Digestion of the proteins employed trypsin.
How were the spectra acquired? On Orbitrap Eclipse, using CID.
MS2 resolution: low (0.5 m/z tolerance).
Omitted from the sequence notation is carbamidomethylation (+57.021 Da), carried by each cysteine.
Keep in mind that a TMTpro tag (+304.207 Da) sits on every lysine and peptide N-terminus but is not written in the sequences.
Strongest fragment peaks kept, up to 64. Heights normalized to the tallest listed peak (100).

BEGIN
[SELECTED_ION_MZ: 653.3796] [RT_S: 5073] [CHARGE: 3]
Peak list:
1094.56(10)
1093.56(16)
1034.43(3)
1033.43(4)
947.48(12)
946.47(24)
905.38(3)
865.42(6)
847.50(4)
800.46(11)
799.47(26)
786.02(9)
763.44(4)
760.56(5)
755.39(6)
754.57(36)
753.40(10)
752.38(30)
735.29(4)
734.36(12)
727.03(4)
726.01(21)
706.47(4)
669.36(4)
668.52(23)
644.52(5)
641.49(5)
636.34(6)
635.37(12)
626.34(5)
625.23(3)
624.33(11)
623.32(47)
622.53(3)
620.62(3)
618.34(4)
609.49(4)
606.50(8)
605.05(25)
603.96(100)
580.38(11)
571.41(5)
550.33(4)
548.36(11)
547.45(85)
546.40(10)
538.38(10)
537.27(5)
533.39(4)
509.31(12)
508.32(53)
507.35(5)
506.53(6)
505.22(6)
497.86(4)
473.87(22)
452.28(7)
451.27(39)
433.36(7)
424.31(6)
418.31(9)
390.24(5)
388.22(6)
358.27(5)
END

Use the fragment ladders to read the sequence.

Given a precursor m/z of 653.3796 and a charge of 3+, the neutral mass equals 1957.117 Da.

y ladder from the C-terminus, baseline water + proton = 19.018:
y1 451.27: +432.25 = K(+304.21)
y2 508.32: +57.05 = G
y3 623.32: +115.00 = D
y4 752.38: +129.06 = E
y5 865.42: +113.04 = L/I
Remainder from the last y ion to MH+: 1092.70 = an unresolved gap

b fragments, read from the N-terminus, starting with one proton (1.007):
b1 418.31: +417.30 = L/I with the terminal +304.21
b2 546.40: +128.09 = Q
b? 799.47: +253.07 = maybe P + R; order not shown
b? 946.47: +147.00 = F
b? 1093.56: +147.09 = F

These singly charged ions give only part of the sequence: LQ[253.07 Da]FFLEDGK. L stands for leucine or isoleucine, which have the same mass.

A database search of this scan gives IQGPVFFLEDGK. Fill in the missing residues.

GPV weighs 253.143, for the gap of 253.07.
Total: 1957.117 Da calculated, 1957.117 Da from the precursor.

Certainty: near certain
Peak annotations: 390.24 = a1, 418.31 = b1, 451.27 = y1, 452.28 = y1 isotope, 473.87 = b6++, 508.32 = y2, 509.31 = y2 isotope, 538.38 = b7-H2O++, 546.40 = b2, 547.45 = b7++, 580.38 = y7++, 603.96 = b8++, 623.32 = y3, 624.33 = y3 isotope, 668.52 = b9++, 726.01 = b10++, 734.36 = y4-H2O, 735.29 = y4-H2O isotope, 752.38 = y4, 753.40 = y4 isotope, 754.57 = b11++, 799.47 = b5, 800.46 = b5 isotope, 847.50 = y5-H2O, 865.42 = y5, 946.47 = b6, 947.48 = b6 isotope, 1093.56 = b7, 1094.56 = b7 isotope